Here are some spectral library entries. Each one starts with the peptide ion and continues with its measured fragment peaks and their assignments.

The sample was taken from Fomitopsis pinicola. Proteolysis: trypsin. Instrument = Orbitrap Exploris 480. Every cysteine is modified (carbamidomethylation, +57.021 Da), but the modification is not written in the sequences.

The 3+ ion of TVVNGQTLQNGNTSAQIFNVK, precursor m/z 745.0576
mz=129.066, rel=926
mz=129.103, rel=815, label=y1-H2O
mz=136.076, rel=787
mz=147.113, rel=934, label=y1
mz=169.134, rel=573
mz=173.128, rel=5498, label=a2
mz=175.119, rel=814
mz=186.087, rel=544
mz=186.124, rel=538
mz=196.145, rel=1241
mz=197.128, rel=1581
mz=198.087, rel=516
mz=201.123, rel=3157, label=b2
mz=214.120, rel=583
mz=214.155, rel=4246
mz=224.140, rel=1249
mz=225.122, rel=632
mz=226.529, rel=1859
mz=226.560, rel=7451
mz=242.150, rel=1456
mz=244.092, rel=1311
mz=246.182, rel=552, label=y2
mz=300.193, rel=530, label=b3
mz=352.198, rel=822
mz=353.183, rel=1202
mz=360.225, rel=1120, label=y3
mz=375.129, rel=555
mz=467.223, rel=756
mz=468.209, rel=4956
mz=485.237, rel=635
mz=488.214, rel=596
mz=504.258, rel=1417
mz=507.296, rel=1519, label=y4
mz=508.291, rel=601
mz=523.255, rel=794
mz=591.285, rel=3542
mz=598.258, rel=591
mz=599.251, rel=579
mz=615.798, rel=592
mz=620.369, rel=742
mz=704.368, rel=1107
mz=712.345, rel=629
mz=714.377, rel=587
mz=736.372, rel=4163
mz=736.868, rel=4312
mz=748.439, rel=692, label=y6
mz=761.390, rel=10000
mz=819.478, rel=782, label=y7
mz=852.422, rel=628
mz=862.434, rel=568
mz=874.473, rel=4565
mz=899.505, rel=647
mz=906.507, rel=1130, label=y8
mz=907.493, rel=792
mz=963.504, rel=677
mz=1005.515, rel=3401
mz=1007.541, rel=1074
mz=1120.545, rel=3452
mz=1133.548, rel=665
mz=1231.578, rel=812
mz=1248.602, rel=4666
mz=1250.601, rel=1078
mz=1275.641, rel=618, label=y12-NH3
mz=2079.140, rel=536
Assignment confidence: 99%

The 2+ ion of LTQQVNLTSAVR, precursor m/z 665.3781
mz=129.101, rel=895
mz=171.150, rel=1067
mz=173.128, rel=798
mz=175.120, rel=897, label=y1
mz=226.529, rel=1765
mz=226.559, rel=10000
mz=240.098, rel=1354
mz=260.197, rel=1434
mz=388.456, rel=776
mz=532.420, rel=753
mz=533.305, rel=2362, label=y5
mz=546.892, rel=703
mz=549.309, rel=2415, label=y10-H2O++
mz=646.383, rel=956, label=y6
mz=760.419, rel=4021, label=y7
mz=859.508, rel=3591, label=y8
mz=970.528, rel=959, label=y9-NH3
mz=987.559, rel=2815, label=y9
mz=1100.493, rel=827
mz=1115.598, rel=1099, label=y10
mz=1133.531, rel=817
Assignment confidence: 99%

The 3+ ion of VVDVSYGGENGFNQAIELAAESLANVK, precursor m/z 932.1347
mz=120.081, rel=2563, label=imm. F
mz=129.102, rel=1251, label=y1-H2O
mz=130.065, rel=497
mz=136.076, rel=2615, label=imm. Y
mz=143.119, rel=571
mz=147.113, rel=1294, label=y1
mz=159.091, rel=613
mz=171.150, rel=944, label=a2
mz=173.155, rel=522
mz=174.829, rel=501
mz=175.119, rel=1138
mz=183.113, rel=472
mz=183.148, rel=510
mz=185.165, rel=568
mz=186.088, rel=522
mz=187.108, rel=720
mz=199.146, rel=707, label=b2
mz=213.161, rel=446
mz=215.105, rel=578
mz=226.543, rel=10000
mz=226.573, rel=1431
mz=238.141, rel=781
mz=243.136, rel=785
mz=245.132, rel=508
mz=249.161, rel=1064
mz=260.197, rel=661
mz=261.158, rel=567
mz=277.155, rel=723
mz=314.174, rel=2034, label=b3
mz=326.173, rel=484
mz=332.163, rel=558
mz=360.226, rel=811, label=y3
mz=378.128, rel=562
mz=406.200, rel=538
mz=431.260, rel=1130, label=y4
mz=500.275, rel=592, label=b5
mz=518.311, rel=876
mz=631.386, rel=1898, label=y6
mz=742.381, rel=714
mz=760.411, rel=1029, label=y7
mz=761.427, rel=667
mz=769.353, rel=853
mz=779.371, rel=525
mz=804.335, rel=512
mz=831.447, rel=1985, label=y8
mz=888.473, rel=690
mz=902.494, rel=2003, label=y9
mz=906.496, rel=464
mz=934.542, rel=1322
mz=974.523, rel=833
mz=1015.567, rel=790, label=y10
mz=1076.558, rel=696
mz=1085.504, rel=612
mz=1108.613, rel=553
mz=1144.615, rel=1696, label=y11
mz=1162.574, rel=667
mz=1203.710, rel=556
mz=1204.664, rel=684
mz=1205.708, rel=637
mz=1206.590, rel=609
mz=1210.625, rel=876
mz=1229.552, rel=571
mz=1257.702, rel=934, label=y12
mz=2606.745, rel=527
Assignment confidence: 99%